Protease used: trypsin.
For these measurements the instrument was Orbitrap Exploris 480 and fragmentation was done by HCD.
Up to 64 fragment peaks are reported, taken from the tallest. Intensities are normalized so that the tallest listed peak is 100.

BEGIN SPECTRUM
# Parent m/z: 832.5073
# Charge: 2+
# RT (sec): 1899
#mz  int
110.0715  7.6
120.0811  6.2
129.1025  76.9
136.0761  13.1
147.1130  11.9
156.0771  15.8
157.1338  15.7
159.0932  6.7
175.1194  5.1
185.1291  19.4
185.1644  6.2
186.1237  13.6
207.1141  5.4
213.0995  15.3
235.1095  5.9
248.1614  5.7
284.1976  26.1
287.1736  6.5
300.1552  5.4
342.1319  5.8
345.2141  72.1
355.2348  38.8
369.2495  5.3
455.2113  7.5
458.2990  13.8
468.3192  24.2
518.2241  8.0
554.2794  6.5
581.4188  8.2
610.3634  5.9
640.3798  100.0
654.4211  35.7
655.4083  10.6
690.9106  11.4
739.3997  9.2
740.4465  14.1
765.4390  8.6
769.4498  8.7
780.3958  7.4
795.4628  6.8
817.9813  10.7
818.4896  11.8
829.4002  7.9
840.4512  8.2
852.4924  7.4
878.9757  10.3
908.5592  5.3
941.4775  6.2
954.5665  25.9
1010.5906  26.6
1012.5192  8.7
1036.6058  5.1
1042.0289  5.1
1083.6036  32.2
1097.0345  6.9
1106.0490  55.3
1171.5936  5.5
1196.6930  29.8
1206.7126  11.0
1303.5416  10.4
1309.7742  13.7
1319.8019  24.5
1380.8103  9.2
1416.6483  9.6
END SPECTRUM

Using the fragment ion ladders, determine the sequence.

For precursor m/z 832.5073 and charge 2+: neutral mass 1663.000 Da.

Here is the y series, read from the C-terminus and starting from water plus a proton (19.018):
y1 147.1130: +128.0952 = K
y2 248.1614: +101.0484 = T
y3 345.2141: +97.0527 = P
y4 458.2990: +113.0849 = L/I
y6 654.4211: +196.1221 = a gap, perhaps P + V
y7 769.4498: +115.0287 = D
y9 954.5665: +185.1167 = a gap, perhaps G + K
y10 1083.6036: +129.0371 = E
y11 1196.6930: +113.0894 = L/I
y12 1309.7742: +113.0812 = L/I
y13 1380.8103: +71.0361 = A
Going from the last y ion to the whole peptide (MH+): 283.20 = an unread stretch

Beginning at a proton (1.007), read the b ions from the N-terminus:
b2 185.1291: +184.1218 = a gap, perhaps A + L/I
b3 284.1976: +99.0685 = V
b4 355.2348: +71.0372 = A
b5 468.3192: +113.0844 = L/I
b 1010.5906: +542.2714 = an unread stretch
b 1206.7126: +196.1220 = a gap, perhaps P + V
b 1319.8019: +113.0893 = L/I
Last b ion to whole peptide (MH+, less water): 326.19 = an unread stretch

Together the steps give [184.1218 Da]VALLE[185.1167 Da]D[196.1220 Da]LPTK, with each open stretch written as its mass. Leu and Ile weigh the same, so both are written L.

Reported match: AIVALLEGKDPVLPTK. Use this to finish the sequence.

184.1218: AI, 184.121 by calculation
185.1167: GK, 185.116 by calculation
196.1220: PV, 196.121 by calculation
The whole peptide comes to 1662.992 Da, against 1663.000 measured.

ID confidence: 0.99
Identified fragments: y1-18 (129.10), y1 (147.11), a2 (157.13), b2 (185.13), int(GK) (186.12), y2 (248.16), b3 (284.20), int(LEG) (300.16), y3 (345.21), b4 (355.23), y4 (458.30), b5 (468.32), y6 (654.42), y13^2 (690.91), y14^2 (740.45), y7 (769.45), y9 (954.57), b10 (1010.59), y10 (1083.60), y11 (1196.69), b12 (1206.71), y12 (1309.77), b13 (1319.80), y13 (1380.81)